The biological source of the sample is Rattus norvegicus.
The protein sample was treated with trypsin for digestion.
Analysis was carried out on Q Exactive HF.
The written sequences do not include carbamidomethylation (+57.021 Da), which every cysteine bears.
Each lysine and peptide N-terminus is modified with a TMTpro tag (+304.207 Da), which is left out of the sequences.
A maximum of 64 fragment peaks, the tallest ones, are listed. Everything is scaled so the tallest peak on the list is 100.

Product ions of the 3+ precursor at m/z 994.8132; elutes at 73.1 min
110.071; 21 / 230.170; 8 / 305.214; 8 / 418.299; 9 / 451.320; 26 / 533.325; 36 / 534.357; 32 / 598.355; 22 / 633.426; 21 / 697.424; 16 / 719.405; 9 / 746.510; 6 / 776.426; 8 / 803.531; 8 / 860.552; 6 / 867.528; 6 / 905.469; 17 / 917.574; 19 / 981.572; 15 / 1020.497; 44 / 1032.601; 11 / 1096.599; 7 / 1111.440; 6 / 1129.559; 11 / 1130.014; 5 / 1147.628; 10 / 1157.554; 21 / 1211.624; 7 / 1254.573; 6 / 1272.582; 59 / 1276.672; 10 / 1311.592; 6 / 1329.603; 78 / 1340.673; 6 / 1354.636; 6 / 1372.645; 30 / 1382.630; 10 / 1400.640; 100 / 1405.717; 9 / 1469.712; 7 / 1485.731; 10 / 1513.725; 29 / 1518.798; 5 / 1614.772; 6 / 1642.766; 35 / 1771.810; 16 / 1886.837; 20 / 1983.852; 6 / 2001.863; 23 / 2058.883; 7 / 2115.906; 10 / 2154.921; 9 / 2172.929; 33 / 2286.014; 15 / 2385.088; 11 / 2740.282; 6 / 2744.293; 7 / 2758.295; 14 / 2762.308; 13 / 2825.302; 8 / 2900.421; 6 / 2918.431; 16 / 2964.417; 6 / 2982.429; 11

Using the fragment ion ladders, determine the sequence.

Neutral mass 2981.418 Da (precursor m/z 994.8132, 3+).

Series: y; read from: C-terminus; start: water plus a proton (19.018):
y1 451.320: +432.302 = K(+304.21)
y2 598.355: +147.035 = M(+15.99)
y3 697.424: +99.069 = V
y5 867.528: +170.104 = a gap that may be A + V, or G + L/I (this step gives no order)
y(n) 981.572: +114.044 = possibly N, or G + G
y(n) 1096.599: +115.027 = D
y(n) 1211.624: +115.025 = D
y(n) 1340.673: +129.049 = E
y(n) 1469.712: +129.039 = E
Remainder from the last y ion to MH+: 1512.71 = a stretch of undetermined residues

b ions in order from the N-terminus, measured from a proton (1.007):
b1 418.299: +417.292 = L/I with the terminal +304.21
b2 533.325: +115.026 = D
b3 719.405: +186.080 = W
b4 776.426: +57.021 = G
b5 905.469: +129.043 = E
b6 1020.497: +115.028 = D
b7 1157.554: +137.057 = H
b8 1272.582: +115.028 = D
b9 1329.603: +57.021 = G
b10 1400.640: +71.037 = A
b11 1513.725: +113.085 = L/I
b12 1642.766: +129.041 = E
b13 1771.810: +129.044 = E
b14 1886.837: +115.027 = D
b15 2001.863: +115.026 = D
b16 2058.883: +57.020 = G
b17 2115.906: +57.023 = G
b18 2172.929: +57.023 = G
b19 2286.014: +113.085 = L/I
b20 2385.088: +99.074 = V
From the final b ion to the whole peptide (MH+ minus water): 579.33 = a gap that may be K(+304.21) + M(+15.99) (this step gives no order)

Assigned peptide LDWGEDHDGALEEDDGGGLVM(ox)K, theoretical mass 2981.421 Da. The steps do not tell L from I, so the letters chosen there are not shown by the ladders.

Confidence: near certain, 99%
Assignments:
- H immonium, 110.071
- intact tag, 305.214
- b1, 418.299
- y1, 451.320
- b2, 533.325
- y2-CH4SO, 534.357
- y2, 598.355
- y3-CH4SO, 633.426
- y3, 697.424
- b3, 719.405
- y4-CH4SO, 746.510
- b4, 776.426
- y5-CH4SO, 803.531
- y6-CH4SO, 860.552
- y5, 867.528
- b5, 905.469
- y7-CH4SO, 917.574
- y7, 981.572
- b6, 1020.497
- y8-CH4SO, 1032.601
- y8, 1096.599
- a7, 1129.559
- y9-CH4SO, 1147.628
- b7, 1157.554
- y9, 1211.624
- b8-H2O, 1254.573
- b8, 1272.582
- y10-CH4SO, 1276.672
- b9-H2O, 1311.592
- b9, 1329.603
- y10, 1340.673
- a10, 1372.645
- b10-H2O, 1382.630
- b10, 1400.640
- y11-CH4SO, 1405.717
- y11, 1469.712
- a11, 1485.731
- b11, 1513.725
- y12-CH4SO, 1518.798
- a12, 1614.772
- b12, 1642.766
- b13, 1771.810
- b14, 1886.837
- b15-H2O, 1983.852
- b15, 2001.863
- b16, 2058.883
- b17, 2115.906
- b18-H2O, 2154.921
- b18, 2172.929
- b19, 2286.014
- b20, 2385.088
- parent, 2982.429